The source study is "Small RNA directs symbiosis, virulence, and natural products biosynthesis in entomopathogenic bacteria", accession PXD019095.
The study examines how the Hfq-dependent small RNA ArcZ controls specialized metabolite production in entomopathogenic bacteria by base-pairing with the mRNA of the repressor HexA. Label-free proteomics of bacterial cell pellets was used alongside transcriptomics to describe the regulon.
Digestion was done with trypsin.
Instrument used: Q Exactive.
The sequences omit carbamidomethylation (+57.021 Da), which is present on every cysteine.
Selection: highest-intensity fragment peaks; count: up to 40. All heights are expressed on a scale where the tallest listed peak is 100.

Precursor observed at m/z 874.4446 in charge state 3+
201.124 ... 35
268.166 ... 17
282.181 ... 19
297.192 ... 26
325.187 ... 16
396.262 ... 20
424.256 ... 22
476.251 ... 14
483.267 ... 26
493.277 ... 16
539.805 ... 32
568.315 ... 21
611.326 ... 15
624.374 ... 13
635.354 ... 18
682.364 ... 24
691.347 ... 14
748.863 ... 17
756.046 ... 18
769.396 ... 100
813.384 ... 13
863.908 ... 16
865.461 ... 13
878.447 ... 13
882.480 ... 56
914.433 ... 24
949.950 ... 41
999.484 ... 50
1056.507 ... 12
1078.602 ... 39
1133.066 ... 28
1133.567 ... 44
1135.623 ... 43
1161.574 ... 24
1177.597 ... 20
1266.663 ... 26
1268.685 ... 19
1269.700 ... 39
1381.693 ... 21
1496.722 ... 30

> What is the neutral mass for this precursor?
Multiplying (m/z − 1.00728) by 3 gives a neutral mass of 2620.312 Da.

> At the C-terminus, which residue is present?
K, that is, lysine.

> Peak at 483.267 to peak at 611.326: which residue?
The two peaks differ by 128.059; this matches glutamine (Q), residue mass 128.059.

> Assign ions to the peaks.
483.267 -> y4, 611.326 -> y5 +Q, 682.364 -> y6 +A, 769.396 -> y7 +S, 882.480 -> y8 +I, 1078.602 -> y10 +PV, 539.805 -> y10^2, 1135.623 -> y11 +G, 568.315 -> y11^2, 1266.663 -> y12 +M, 1381.693 -> y13 +D, 691.347 -> y13^2, 1496.722 -> y14 +N(deam), 748.863 -> y14^2, 813.384 -> y15^2 +E, 863.908 -> y16^2 +T, 914.433 -> y17^2 +T, 949.950 -> y18^2 +A, 999.484 -> y19^2 +V, 1133.066 -> y22^2 +PGI, 1161.574 -> y23^2 +G, 201.124 -> b2 +IS, 624.374 -> b7, 865.461 -> y8-17, 282.181 -> b3-18, 493.277 -> b6-18, 268.166 -> internal PGI, 325.187 -> internal GPGI, 1133.567 -> y22^2 isotope

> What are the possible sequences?
* ISVGPGIVATTEN(deam)DMGPVISAQHQAK 99%

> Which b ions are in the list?
b2 and b7.

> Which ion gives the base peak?
Ion y7 is the peak at m/z 769.396: the last 7 residues (SAQHQAK), charge 1+.